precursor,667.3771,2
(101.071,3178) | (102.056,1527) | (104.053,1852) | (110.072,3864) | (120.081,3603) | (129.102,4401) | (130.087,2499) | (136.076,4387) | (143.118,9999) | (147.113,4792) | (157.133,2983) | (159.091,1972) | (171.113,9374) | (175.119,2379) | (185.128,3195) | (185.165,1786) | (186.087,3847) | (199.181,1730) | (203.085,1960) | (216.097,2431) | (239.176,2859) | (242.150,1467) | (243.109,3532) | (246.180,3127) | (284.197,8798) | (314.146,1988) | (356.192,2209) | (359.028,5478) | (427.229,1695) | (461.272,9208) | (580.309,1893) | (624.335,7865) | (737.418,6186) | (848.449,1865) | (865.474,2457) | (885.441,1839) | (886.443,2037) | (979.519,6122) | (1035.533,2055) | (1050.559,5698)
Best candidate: GLLANQLYSQVK
ID confidence: confident
Modified residues: none | Elemental formula: C60H100N16O18 | Bond coverage: 9 of 11 | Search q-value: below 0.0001 | Observed mass: 1332.740 Da | Order taken from the database: G1-L2, S9-Q10
Assignments: 147.113 -> y1, 246.180 -> y2, 461.272 -> y4, 624.335 -> y5, 737.418 -> y6, 865.474 -> y7, 979.519 -> y8, 1050.559 -> y9, 171.113 -> b2, 284.197 -> b3, 129.102 -> y1-H2O, 130.087 -> y1-NH3, 848.449 -> y7-NH3, 580.309 -> b6-NH3, 143.118 -> a2, 157.133 -> LA-CO internal, 185.128 -> LA internal, 186.087 -> AN internal, 216.097 -> SQ internal, 242.150 -> QL internal, 243.109 -> NQ internal, 314.146 -> ANQ internal, 356.192 -> NQL internal, 427.229 -> LANQ internal, 101.071 -> imm Q, 136.076 -> imm Y

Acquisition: The specimen is from Salmonella enterica subsp. enterica serovar Cerro. The sample: strain: Cerro 87; material: cell lysate pull-down; medium: LB; treatment: PT-modified DNA probe B12 pull-down. Enzyme: trypsin. The instrument used was Q Exactive.